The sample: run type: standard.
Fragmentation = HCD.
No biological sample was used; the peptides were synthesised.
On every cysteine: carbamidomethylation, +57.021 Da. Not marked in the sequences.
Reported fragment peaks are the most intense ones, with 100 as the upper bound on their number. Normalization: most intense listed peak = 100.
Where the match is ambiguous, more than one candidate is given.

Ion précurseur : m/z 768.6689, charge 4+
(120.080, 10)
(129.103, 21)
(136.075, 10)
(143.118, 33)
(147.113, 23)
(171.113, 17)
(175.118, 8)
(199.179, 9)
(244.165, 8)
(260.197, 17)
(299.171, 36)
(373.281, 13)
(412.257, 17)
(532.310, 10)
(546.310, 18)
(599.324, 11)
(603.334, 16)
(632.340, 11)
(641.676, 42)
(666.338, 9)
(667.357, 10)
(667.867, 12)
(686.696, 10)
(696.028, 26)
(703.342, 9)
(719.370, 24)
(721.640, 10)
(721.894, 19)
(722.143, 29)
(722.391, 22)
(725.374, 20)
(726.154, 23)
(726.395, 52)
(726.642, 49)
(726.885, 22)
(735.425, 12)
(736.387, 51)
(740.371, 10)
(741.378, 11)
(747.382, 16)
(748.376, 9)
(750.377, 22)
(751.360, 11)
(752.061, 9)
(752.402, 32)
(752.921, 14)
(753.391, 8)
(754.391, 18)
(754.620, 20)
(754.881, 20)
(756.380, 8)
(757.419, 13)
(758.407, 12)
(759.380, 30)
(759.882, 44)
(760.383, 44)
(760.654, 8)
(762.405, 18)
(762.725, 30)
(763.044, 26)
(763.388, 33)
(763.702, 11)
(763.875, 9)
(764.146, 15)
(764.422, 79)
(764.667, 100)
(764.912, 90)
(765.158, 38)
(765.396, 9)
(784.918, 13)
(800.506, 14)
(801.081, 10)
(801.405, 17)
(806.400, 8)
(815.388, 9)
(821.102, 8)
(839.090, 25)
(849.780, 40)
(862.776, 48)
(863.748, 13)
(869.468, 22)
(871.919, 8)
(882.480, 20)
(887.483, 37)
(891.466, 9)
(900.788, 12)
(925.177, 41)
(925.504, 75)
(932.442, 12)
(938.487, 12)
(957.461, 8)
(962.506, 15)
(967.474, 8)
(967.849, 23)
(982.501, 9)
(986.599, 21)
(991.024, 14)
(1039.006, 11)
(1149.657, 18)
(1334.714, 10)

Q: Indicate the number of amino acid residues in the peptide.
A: 27 amino acid residues.

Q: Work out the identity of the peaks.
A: 147.113 (y1 +K) | 260.197 (y2 +I) | 373.281 (y3 +L) | 986.599 (y9) | 1149.657 (y10 +Y) | 1334.714 (y12 +GQ) | 667.867 (y12^2+) | 736.387 (y13^2+ +H) | 784.918 (y14^2+ +P) | 991.024 (y18^2+) | 849.780 (y22^3+) | 887.483 (y23^3+ +I) | 925.177 (y24^3+ +L) | 967.849 (y25^3+ +Q) | 171.113 (b2 +GL) | 299.171 (b3 +Q) | 412.257 (b4 +L) | 546.310 (b9^2+) | 603.334 (b10^2+ +N) | 667.357 (b11^2+ +Q) | 752.402 (b13^2+ +GL) | 869.468 (b15^2+ +PH) | 641.676 (b17^3+ +GQ) | 696.028 (b18^3+ +Y) | 801.081 (b21^3+ +SVE) | 839.090 (b22^3+ +N) | 862.776 (b23^3+ +A) | 129.103 (y1-H2O) | 925.504 (y17-NH3^2+) | 982.501 (y18-NH3^2+) | 143.118 (a2) | 764.422 (p-NH3^4+) | 136.075 (immonium Y) | 764.667 (p-NH3^4+ 13C) | 764.912 (p-NH3^4+ 13C2) | 765.158 (p-NH3^4+ 13C3)

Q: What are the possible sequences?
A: GLQLISRWHNQGLPHGQYSVENAILIK (high, 99%)

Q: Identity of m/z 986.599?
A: The ion y9 gives the peak at m/z 986.599; it corresponds to the last 9 residues (SVENAILIK), charge 1+.

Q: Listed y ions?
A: y1, y2, y3, y9, y10, y12, y13, y14, y18, y22, y23, y24 and y25.

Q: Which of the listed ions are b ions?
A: b2, b3, b4, b9, b10, b11, b13, b15, b17, b18, b21, b22 and b23.

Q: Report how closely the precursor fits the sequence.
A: The calculated m/z comes out at 768.6689, for an error of 0.0 ppm.